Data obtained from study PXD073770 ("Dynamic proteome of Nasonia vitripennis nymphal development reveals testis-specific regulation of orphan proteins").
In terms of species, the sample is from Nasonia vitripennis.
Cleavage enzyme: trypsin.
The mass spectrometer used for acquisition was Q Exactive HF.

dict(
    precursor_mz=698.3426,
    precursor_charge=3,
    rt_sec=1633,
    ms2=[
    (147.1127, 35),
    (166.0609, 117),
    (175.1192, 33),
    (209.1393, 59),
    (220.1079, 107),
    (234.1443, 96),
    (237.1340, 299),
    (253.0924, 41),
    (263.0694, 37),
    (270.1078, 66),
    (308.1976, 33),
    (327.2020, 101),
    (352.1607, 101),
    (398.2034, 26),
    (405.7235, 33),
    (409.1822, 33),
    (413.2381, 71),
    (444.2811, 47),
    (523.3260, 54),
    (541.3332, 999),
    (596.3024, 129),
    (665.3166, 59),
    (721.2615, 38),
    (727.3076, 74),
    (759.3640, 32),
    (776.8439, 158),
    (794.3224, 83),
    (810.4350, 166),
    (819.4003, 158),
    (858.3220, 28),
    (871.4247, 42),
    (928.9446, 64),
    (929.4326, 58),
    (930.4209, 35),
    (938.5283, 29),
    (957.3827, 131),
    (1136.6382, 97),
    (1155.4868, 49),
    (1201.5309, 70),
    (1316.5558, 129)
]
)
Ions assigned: 147.1127 -> y1, 209.1393 -> a2, 234.1443 -> y2, 237.1340 -> b2, 253.0924 -> int. HD, 270.1078 -> int. DGP, 308.1976 -> int. PPI, 327.2020 -> int. PTK, 352.1607 -> b3, 398.2034 -> int. KPGD, 405.7235 -> y8++, 409.1822 -> b4, 444.2811 -> y4, 523.3260 -> y5-H2O, 541.3332 -> y5, 596.3024 -> int. PTKPGD, 665.3166 -> y18+++, 776.8439 -> b14++, 794.3224 -> b7, 810.4350 -> y8, 871.4247 -> y16++, 928.9446 -> y17++, 938.5283 -> y9, 957.3827 -> b8, 1136.6382 -> y11, 1155.4868 -> b10
Peptide matches:
  VHDGPC[Carbamidomethyl]QYPTKPGDPPISK, very strong
Modified residues: carbamidomethylation on C6 | Precursor error: +0.6 ppm | Matched intensity: 75% | Observed mass: 2092.006 Da